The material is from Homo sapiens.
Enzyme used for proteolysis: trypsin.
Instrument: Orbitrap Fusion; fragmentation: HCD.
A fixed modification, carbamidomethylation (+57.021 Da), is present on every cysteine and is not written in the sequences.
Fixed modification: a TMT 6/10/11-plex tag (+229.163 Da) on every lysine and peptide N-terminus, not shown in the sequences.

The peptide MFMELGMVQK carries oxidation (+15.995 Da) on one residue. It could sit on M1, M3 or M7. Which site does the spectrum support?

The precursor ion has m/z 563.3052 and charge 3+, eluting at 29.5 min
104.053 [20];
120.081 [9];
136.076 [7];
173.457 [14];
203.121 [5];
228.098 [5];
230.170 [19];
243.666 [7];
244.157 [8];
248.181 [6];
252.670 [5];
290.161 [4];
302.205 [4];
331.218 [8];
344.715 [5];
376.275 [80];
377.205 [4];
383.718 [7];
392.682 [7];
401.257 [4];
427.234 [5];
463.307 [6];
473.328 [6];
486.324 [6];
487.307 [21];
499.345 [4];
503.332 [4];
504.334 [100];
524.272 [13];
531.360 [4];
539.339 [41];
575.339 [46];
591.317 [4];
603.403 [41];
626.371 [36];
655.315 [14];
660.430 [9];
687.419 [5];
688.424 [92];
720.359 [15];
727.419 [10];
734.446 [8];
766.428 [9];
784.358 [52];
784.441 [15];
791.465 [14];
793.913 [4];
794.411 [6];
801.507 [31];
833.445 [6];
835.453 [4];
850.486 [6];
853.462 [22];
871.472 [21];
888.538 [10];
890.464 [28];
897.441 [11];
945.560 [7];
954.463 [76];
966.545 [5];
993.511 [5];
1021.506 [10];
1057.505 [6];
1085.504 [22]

The evidence from b1 at 377.205 and b2 at 524.272 fits M1 and not M3. Putting the modification on M1 matches b4 at 784.358, y5 at 791.465 and b6 at 954.463; putting it on M7 does not. Modified at M1: M(+15.99)FMELGMVQK.

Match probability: 0.99
Labelled peaks:
m/z 504.334: y2
m/z 376.275: y1
m/z 954.463: b6
m/z 784.358: b4
m/z 603.403: y3
m/z 890.464: b6-CH4SO
m/z 1085.504: b7
m/z 487.307: y2-NH3
m/z 104.053: M immonium
m/z 230.170: tag ion
m/z 720.359: b4-CH4SO
m/z 791.465: y5
m/z 655.315: b3
m/z 524.272: b2
m/z 897.441: b5
m/z 1021.506: b7-CH4SO
m/z 120.081: F immonium
m/z 244.157: y2-NH3(2+)
m/z 734.446: y4
m/z 486.324: y2-H2O
m/z 1057.505: a7
m/z 833.445: b5-CH4SO
m/z 252.670: y2(2+)
m/z 591.317: b3-CH4SO
m/z 377.205: b1
m/z 302.205: y3(2+)